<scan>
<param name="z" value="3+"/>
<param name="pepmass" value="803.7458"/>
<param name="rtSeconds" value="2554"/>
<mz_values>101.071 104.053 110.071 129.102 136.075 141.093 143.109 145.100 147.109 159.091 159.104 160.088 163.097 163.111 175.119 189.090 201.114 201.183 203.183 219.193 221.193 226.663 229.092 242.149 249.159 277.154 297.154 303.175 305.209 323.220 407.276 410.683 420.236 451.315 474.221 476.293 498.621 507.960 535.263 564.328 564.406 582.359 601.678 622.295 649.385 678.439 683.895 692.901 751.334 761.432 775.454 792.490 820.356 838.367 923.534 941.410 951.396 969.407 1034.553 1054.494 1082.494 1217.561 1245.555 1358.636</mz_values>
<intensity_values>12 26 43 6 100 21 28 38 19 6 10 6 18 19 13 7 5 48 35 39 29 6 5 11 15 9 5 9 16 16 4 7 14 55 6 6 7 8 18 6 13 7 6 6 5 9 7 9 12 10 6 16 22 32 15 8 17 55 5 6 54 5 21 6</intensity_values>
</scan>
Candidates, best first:
- [iTRAQ8plex]-DDSESMLYLQMNNLK[iTRAQ8plex]	0.99
Elemental formula: C89[13C]14H169N25[15N]2O34S2; Share of listed intensity explained: 51%; Residues the ladder does not order: Q10-M11, N13-L14
Ion assignments:
ion	m/z
immonium Y	136.075
y_1	451.315
b_6	969.407
b_7	1082.494
b_5	838.367
immonium M	104.053
b_5-H2O	820.356
b_8	1245.555
b_2	535.263
b_6-H2O	951.396
cleaved tag	305.209
y_4	792.490
int. LY-CO	249.159
b_1	420.236
b_4	751.334
immonium Q	101.071
int. LQ	242.149
int. LY	277.154
y_3	678.439
a_6	941.410
a_7	1054.494
y_4-NH3	775.454
b_3	622.295
b_9	1358.636
y_6-NH3	1034.553
a_8	1217.561
int. NN	229.092

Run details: Protease used: trypsin. MS instrument: Q Exactive.